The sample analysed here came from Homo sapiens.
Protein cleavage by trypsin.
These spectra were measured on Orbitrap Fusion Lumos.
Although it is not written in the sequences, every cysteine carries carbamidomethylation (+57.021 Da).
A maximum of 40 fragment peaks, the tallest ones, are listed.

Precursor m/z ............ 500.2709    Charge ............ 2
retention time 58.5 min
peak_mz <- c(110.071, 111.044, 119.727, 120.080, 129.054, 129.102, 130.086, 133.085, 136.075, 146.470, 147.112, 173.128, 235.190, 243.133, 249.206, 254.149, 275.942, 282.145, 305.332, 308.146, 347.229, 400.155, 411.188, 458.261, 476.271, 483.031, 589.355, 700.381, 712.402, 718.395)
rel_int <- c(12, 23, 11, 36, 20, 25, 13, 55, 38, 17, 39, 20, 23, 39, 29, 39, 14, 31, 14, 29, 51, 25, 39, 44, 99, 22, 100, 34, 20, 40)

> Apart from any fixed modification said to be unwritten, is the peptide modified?
Yes. Mods: cyclisation to pyroglutamate on the N-terminus.

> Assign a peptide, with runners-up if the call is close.
1. (pyro)-QGLEIESLK (0.99)

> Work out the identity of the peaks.
147.112 = y1 | 347.229 = y3 | 476.271 = y4 | 589.355 = y5 | 718.395 = y6 | 282.145 = b3 | 411.188 = b4 | 129.102 = y1-H2O | 130.086 = y1-NH3 | 458.261 = y4-H2O | 700.381 = y6-H2O | 254.149 = a3 | 243.133 = LE internal

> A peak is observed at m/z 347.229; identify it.
The ion observed at m/z 347.229 is y3. It represents the last 3 residues (SLK), charge 1+.

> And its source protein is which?
Golgin subfamily B member 1 (GOLGB1, Q14789), residues 1349 to 1357.